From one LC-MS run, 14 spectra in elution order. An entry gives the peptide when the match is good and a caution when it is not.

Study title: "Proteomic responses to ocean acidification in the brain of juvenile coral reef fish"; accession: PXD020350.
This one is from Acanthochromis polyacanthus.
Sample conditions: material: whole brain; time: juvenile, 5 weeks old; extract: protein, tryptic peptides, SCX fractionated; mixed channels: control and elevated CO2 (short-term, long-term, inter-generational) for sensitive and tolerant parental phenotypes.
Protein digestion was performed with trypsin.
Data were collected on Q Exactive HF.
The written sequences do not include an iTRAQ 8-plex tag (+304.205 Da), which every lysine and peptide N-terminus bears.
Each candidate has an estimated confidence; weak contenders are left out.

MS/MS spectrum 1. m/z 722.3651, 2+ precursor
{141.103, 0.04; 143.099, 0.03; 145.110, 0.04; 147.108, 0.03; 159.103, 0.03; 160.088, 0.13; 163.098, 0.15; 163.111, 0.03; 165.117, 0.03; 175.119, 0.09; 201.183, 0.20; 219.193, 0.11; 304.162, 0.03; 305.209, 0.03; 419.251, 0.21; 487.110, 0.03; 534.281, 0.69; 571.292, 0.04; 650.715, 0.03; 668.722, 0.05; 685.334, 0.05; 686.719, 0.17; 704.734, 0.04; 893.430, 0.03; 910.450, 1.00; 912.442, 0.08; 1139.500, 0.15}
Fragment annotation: 175.119 = y1+ +R, 571.292 = y6+, 685.334 = y8+ +GG, 910.450 = y10+ +PQ, 419.251 = b1+ +N, 534.281 = b2+ +D, 893.430 = y10-NH3+, 305.209 = intact tag
Potential peptides: {"NDPQGGPGQGGR": "strong"}
Mass error: -0.9 ppm
Protein: small monomeric GTPase (A0A3Q1FL43)
Organism: Acanthochromis polyacanthus

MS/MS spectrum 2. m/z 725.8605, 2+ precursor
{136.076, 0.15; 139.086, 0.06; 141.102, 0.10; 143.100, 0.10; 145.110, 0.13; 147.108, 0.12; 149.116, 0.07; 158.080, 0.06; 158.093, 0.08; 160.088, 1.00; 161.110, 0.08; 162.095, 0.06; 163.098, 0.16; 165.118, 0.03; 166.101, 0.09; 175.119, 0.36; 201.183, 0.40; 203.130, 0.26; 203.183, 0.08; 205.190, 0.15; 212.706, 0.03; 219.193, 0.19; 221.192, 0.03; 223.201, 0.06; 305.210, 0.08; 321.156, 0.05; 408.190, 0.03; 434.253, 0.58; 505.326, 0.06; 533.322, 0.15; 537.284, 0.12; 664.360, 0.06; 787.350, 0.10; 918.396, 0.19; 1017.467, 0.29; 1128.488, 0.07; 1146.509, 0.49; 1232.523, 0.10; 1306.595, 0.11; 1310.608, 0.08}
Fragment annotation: 175.119 = y1+ +R, 787.350 = y7+, 918.396 = y8+ +M, 1017.467 = y9+ +V, 434.253 = b1+ +E, 533.322 = b2+ +V, 664.360 = b3+ +M, 158.093 = y1-NH3+, 321.156 = y2-NH3+, 408.190 = y3-NH3+, 505.326 = a2+, 136.076 = imm(Y), 305.210 = intact tag
Potential peptides: {"EVMSTSSSYR": "strong"}
Mass error: -0.8 ppm
Protein: Microtubule-associated protein 6b (A0A3Q1F3E5)
Organism: Acanthochromis polyacanthus

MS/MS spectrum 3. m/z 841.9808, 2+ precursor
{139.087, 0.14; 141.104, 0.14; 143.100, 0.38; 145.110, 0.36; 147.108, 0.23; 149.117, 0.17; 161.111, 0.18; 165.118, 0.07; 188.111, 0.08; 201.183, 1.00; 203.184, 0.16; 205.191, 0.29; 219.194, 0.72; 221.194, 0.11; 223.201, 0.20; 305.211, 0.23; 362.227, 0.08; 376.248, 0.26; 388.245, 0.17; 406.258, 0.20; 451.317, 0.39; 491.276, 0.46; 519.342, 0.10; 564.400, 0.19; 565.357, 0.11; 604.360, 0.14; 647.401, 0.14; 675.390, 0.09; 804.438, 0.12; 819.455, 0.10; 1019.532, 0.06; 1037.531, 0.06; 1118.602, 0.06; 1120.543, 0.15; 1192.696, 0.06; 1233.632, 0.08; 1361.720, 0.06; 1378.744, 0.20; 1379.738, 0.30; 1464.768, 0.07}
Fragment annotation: 451.317 = y1+ +K, 565.357 = y2+ +N, 1192.696 = y8+, 376.248 = b1+ +A, 491.276 = b2+ +D, 604.360 = b3+ +I, 675.390 = b4+ +A, 804.438 = b5+ +E, 1019.532 = b7+ +SQ, 1118.602 = b8+ +V, 647.401 = y3-NH3+, 305.211 = intact tag
Potential peptides: {"ADIAESQVNK": "very strong"}
Mass error: +0.6 ppm

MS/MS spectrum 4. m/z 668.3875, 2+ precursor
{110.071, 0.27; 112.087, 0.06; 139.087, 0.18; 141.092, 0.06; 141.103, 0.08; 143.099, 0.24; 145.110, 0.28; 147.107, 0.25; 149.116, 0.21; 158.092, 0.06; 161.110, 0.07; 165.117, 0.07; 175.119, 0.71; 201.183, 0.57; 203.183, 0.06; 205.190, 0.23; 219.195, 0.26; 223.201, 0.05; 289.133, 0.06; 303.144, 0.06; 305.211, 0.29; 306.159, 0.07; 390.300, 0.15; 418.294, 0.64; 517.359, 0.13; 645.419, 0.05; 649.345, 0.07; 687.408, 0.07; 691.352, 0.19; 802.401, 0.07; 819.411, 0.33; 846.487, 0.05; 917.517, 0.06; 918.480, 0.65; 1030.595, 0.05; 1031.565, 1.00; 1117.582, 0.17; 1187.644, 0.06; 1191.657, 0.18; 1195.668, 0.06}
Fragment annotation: 175.119 = y1+ +R, 306.159 = y2+ +M, 691.352 = y6+, 819.411 = y7+ +Q, 918.480 = y8+ +V, 418.294 = b1+ +I, 517.359 = b2+ +V, 645.419 = b3+ +Q, 846.487 = b5+ +SN, 158.092 = y1-NH3+, 289.133 = y2-NH3+, 390.300 = a1+, 112.087 = imm(R-NH3), 305.211 = intact tag
Potential peptides: {"IVQSNAIMR": "very strong"}
Mass error: -3.2 ppm
Protein: glutathione transferase (A0A3Q1EE70)
Organism: Acanthochromis polyacanthus

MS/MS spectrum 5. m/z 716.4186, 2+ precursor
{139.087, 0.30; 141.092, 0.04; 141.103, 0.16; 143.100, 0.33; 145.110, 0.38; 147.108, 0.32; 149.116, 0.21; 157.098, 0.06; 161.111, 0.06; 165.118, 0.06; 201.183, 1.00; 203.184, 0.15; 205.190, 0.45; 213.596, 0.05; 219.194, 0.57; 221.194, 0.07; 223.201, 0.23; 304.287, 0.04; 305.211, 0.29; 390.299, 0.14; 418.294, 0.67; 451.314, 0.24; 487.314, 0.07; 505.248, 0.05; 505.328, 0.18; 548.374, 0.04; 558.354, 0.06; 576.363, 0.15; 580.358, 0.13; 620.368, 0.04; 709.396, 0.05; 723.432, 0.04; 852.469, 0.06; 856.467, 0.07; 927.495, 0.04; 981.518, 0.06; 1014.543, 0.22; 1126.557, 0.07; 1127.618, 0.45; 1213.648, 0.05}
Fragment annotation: 451.314 = y1+ +K, 580.358 = y2+ +E, 709.396 = y3+ +E, 856.467 = y4+ +F, 927.495 = y5+ +A, 1014.543 = y6+ +S, 418.294 = b1+ +L, 505.328 = b2+ +S, 576.363 = b3+ +A, 723.432 = b4+ +F, 852.469 = b5+ +E, 981.518 = b6+ +E, 487.314 = b2-H2O+, 558.354 = b3-H2O+, 390.299 = a1+, 548.374 = a3+, 305.211 = intact tag
Potential peptides: {"LSAFEEK": "weak", "SLAFEEK": "very weak"}
The peaks leave doubt about the order of one residue pair.

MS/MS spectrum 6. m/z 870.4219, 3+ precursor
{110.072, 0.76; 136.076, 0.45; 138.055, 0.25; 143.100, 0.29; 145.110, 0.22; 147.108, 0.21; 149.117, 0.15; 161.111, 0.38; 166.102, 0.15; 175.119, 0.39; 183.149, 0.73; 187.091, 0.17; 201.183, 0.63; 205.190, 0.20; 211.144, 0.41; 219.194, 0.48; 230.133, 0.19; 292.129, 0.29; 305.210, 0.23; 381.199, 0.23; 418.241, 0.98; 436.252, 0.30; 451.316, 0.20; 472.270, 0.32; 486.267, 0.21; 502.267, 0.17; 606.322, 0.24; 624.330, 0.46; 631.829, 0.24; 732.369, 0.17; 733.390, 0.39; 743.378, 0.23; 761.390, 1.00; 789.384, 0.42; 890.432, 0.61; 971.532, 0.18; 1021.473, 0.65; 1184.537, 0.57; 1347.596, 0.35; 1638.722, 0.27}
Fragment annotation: 175.119 = y1+ +R, 418.241 = y4+ +GSV, 732.369 = y7+ +AQD, 789.384 = y8+ +G, 890.432 = y9+ +T, 1021.473 = y10+ +M, 1184.537 = y11+ +Y, 1347.596 = y12+ +Y, 1638.722 = y14+ +YQ, 436.252 = b1+ +M, 624.330 = b3+ +TS, 761.390 = b4+ +H, 381.199 = b4++, 971.532 = b6+ +PI, 486.267 = b6++, 631.829 = b8++ +YQ, 606.322 = b3-H2O+, 743.378 = b4-H2O+, 183.149 = int PI-CO, 211.144 = int PI, 292.129 = int YQ, 502.267 = int PIYQ, 110.072 = imm(H), 136.076 = imm(Y), 305.210 = intact tag
Potential peptides: {"MTSHPIYQYYMTGAQDGSVR": "very strong"}
Mass error: +3.1 ppm
Protein: Dmx-like 2 (A0A3Q1G2Q7)
Organism: Acanthochromis polyacanthus

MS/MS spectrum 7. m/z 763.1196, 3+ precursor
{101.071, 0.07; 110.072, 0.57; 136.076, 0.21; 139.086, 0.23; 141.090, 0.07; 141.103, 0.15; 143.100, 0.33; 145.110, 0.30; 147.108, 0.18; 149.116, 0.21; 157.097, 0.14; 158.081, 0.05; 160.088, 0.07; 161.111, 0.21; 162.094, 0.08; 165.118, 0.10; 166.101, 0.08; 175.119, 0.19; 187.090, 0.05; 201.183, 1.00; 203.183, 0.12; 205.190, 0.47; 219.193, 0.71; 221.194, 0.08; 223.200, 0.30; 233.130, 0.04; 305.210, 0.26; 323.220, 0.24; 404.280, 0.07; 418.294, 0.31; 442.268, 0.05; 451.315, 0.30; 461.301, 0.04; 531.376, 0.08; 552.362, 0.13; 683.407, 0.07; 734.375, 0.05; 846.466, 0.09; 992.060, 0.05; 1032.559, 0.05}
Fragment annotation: 451.315 = y1+ +K, 552.362 = y2+ +T, 683.407 = y3+ +M, 846.466 = y4+ +Y, 1032.559 = y6+ +SV, 418.294 = b1+ +I, 531.376 = b2+ +I, 136.076 = imm(Y), 305.210 = intact tag
Potential peptides: {"IIKEYSVYMTK": "very strong"}
Mass error: -2.4 ppm
Protein: Aspartate aminotransferase (A0A3Q1GDW7)
Organism: Acanthochromis polyacanthus

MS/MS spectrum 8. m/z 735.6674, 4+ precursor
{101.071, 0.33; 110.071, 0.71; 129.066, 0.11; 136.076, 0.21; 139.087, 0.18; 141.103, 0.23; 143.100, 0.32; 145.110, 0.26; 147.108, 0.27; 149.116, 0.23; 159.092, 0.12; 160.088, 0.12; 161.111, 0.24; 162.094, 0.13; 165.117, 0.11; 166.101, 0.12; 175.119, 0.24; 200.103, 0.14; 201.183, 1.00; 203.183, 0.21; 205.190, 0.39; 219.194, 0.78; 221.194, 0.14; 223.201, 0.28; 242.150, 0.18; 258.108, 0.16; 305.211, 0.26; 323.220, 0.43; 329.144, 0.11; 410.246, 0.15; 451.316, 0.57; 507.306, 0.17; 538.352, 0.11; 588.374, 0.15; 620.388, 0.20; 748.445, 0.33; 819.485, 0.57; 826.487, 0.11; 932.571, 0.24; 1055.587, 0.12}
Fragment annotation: 451.316 = y1+ +K, 588.374 = y2+ +H, 826.487 = y4+ +HT, 1055.587 = y6+ +TQ, 507.306 = b2+ +TT, 620.388 = b3+ +L, 748.445 = b4+ +Q, 819.485 = b5+ +A, 932.571 = b6+ +I, 242.150 = int AIG, 329.144 = int AQE, 101.071 = imm(Q), 110.071 = imm(H), 305.211 = intact tag
Potential peptides: {"TTLQAIGAQEAALQAITQHTHK": "strong"}
Mass error: -1.5 ppm

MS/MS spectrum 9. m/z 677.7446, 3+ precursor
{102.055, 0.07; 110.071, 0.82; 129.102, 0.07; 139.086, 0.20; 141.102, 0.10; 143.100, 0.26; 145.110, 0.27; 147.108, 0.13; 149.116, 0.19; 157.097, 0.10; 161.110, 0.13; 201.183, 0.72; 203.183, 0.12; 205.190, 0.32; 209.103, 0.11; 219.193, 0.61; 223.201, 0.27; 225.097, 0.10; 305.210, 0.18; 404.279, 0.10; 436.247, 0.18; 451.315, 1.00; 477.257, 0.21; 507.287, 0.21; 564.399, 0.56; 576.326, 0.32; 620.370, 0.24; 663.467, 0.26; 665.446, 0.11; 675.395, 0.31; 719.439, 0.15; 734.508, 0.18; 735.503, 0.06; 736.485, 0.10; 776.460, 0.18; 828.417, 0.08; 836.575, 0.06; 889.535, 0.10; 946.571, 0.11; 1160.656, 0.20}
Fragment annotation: 451.315 = y1+ +K, 564.399 = y2+ +L, 663.467 = y3+ +V, 734.508 = y4+ +A, 436.247 = b1+ +M, 507.287 = b2+ +A, 620.370 = b3+ +L, 719.439 = b4+ +V, 776.460 = b5+ +G, 889.535 = b6+ +L, 946.571 = b7+ +G, 1160.656 = b9+ +VD, 129.102 = int VG-CO, 157.097 = int VG, 209.103 = int HA, 110.071 = imm(H), 305.210 = intact tag
Potential peptides: {"MALVGLGVDHAVLK": "very strong"}
Mass error: -2.6 ppm
Protein: Ubiquinol-cytochrome c reductase core protein 2b (A0A3Q1GZ43)
Organism: Acanthochromis polyacanthus

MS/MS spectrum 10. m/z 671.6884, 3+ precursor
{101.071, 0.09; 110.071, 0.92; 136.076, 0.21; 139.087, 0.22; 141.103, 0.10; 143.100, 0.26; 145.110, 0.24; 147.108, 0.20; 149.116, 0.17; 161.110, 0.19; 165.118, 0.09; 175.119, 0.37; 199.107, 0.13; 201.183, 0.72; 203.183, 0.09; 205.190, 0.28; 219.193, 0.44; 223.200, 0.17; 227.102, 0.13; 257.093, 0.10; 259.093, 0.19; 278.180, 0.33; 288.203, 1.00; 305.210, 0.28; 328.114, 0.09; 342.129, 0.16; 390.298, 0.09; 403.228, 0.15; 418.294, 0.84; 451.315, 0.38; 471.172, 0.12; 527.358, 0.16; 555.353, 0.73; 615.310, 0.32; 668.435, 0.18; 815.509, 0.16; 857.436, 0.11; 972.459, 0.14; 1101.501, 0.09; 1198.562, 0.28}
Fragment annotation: 175.119 = y1+ +R, 288.203 = y2+ +I, 403.228 = y3+ +D, 615.310 = y5+ +PD, 857.436 = y7+ +EL, 972.459 = y8+ +D, 1101.501 = y9+ +E, 1198.562 = y10+ +P, 418.294 = b1+ +L, 555.353 = b2+ +H, 278.180 = b2++, 668.435 = b3+ +I, 815.509 = b4+ +F, 390.298 = a1+, 527.358 = a2+, 199.107 = int PE-CO, 227.102 = int PE, 328.114 = int PDD, 342.129 = int PED, 471.172 = int PEDE, 110.071 = imm(H), 305.210 = intact tag
Potential peptides: {"LHIFPEDELPDDIR": "very strong"}
Mass error: -4.4 ppm
Protein: Large ribosomal subunit protein uL13m (A0A3Q1EI12)
Organism: Acanthochromis polyacanthus

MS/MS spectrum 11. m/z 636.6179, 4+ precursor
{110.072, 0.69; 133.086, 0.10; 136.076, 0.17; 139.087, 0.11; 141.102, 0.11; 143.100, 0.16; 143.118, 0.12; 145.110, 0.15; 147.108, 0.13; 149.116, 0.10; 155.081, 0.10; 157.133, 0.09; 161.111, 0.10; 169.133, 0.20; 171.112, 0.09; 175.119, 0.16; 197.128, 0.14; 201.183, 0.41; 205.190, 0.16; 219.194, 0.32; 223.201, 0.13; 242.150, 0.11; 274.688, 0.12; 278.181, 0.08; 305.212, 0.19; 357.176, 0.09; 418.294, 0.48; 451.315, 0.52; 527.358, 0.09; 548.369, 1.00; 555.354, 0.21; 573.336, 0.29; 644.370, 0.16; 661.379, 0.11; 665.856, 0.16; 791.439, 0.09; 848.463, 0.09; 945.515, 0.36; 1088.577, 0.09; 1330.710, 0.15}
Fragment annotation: 451.315 = y1+ +K, 548.369 = y2+ +P, 274.688 = y2++, 1088.577 = b6+, 1330.710 = b8+ +IE, 665.856 = b8++, 242.150 = int IAG, 357.176 = int AGLD, 136.076 = imm(Y), 305.212 = intact tag
Potential peptides: {"RFGPYYIEPVIAGLDPK": "strong"}
Mass error: +0.6 ppm
Protein: Proteasome subunit beta (A0A3Q1FS90)
Organism: Acanthochromis polyacanthus

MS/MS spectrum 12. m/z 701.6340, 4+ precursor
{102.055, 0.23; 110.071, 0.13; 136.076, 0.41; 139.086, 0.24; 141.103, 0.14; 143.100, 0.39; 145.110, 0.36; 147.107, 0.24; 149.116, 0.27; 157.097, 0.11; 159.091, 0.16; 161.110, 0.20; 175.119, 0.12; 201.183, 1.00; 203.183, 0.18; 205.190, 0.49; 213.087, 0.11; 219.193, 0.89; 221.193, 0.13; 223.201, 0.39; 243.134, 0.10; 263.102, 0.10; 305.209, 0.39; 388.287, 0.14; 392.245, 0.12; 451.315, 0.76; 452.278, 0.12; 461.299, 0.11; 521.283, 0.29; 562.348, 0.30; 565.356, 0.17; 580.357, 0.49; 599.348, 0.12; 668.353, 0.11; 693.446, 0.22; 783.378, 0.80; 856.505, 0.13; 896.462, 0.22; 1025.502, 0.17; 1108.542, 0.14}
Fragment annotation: 451.315 = y1+ +K, 580.357 = y2+ +E, 693.446 = y3+ +L, 856.505 = y4+ +Y, 392.245 = b1+ +S, 521.283 = b2+ +E, 668.353 = b3+ +F, 783.378 = b4+ +D, 896.462 = b5+ +L, 1025.502 = b6+ +E, 562.348 = y2-H2O+, 1108.542 = b7-H2O+, 102.055 = imm(E), 136.076 = imm(Y), 305.209 = intact tag
Potential peptides: {"SEFDLETIKEM[Oxidation]YLEK": "very strong"}
Mass error: -2.1 ppm

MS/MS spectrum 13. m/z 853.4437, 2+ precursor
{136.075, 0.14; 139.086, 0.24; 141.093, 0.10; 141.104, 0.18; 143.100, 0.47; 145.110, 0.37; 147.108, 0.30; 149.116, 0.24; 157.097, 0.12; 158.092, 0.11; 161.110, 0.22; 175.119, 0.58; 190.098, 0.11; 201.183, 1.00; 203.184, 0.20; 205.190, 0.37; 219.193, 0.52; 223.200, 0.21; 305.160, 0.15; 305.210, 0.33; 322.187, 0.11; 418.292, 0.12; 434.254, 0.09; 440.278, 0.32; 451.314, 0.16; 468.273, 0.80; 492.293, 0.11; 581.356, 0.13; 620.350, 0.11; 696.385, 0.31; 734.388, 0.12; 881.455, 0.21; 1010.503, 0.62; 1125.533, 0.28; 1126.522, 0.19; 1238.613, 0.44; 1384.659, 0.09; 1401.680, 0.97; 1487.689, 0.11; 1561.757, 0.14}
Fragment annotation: 175.119 = y1+ +R, 322.187 = y2+ +F, 492.293 = y4+ +GI, 620.350 = y5+ +Q, 734.388 = y6+ +N, 881.455 = y7+ +F, 1010.503 = y8+ +E, 1125.533 = y9+ +D, 1238.613 = y10+ +L, 468.273 = b1+ +Y, 581.356 = b2+ +L, 696.385 = b3+ +D, 158.092 = y1-NH3+, 305.160 = y2-NH3+, 440.278 = a1+, 136.075 = imm(Y), 305.210 = intact tag
Potential peptides: {"YLDEFNQGIFR": "very strong"}
Mass error: -2.9 ppm
Protein: Dmx-like 2 (A0A3Q1G2Q7)
Organism: Acanthochromis polyacanthus

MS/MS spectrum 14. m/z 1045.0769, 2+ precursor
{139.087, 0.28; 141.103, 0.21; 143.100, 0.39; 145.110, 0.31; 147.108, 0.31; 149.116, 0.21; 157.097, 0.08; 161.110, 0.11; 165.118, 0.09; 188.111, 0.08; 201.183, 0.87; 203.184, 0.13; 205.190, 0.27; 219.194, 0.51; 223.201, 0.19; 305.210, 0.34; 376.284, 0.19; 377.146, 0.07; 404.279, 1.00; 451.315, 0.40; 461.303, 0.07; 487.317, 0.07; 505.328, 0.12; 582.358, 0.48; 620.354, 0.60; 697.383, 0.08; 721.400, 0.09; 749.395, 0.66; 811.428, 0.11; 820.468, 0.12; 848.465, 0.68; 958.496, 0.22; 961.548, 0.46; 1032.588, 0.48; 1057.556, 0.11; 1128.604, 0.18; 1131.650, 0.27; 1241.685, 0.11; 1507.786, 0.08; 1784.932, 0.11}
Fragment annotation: 451.315 = y1+ +K, 582.358 = y2+ +M, 697.383 = y3+ +D, 811.428 = y4+ +N, 958.496 = y5+ +F, 1057.556 = y6+ +V, 1128.604 = y7+ +A, 1241.685 = y8+ +I, 404.279 = b1+ +V, 505.328 = b2+ +T, 620.354 = b3+ +D, 749.395 = b4+ +E, 848.465 = b5+ +V, 961.548 = b6+ +I, 1032.588 = b7+ +A, 1131.650 = b8+ +V, 1507.786 = b11+ +FND, 487.317 = b2-H2O+, 376.284 = a1+, 721.400 = a4+, 820.468 = a5+, 377.146 = int FND, 305.210 = intact tag
Potential peptides: {"VTDEVIAVFNDMK": "very strong"}
Mass error: +0.3 ppm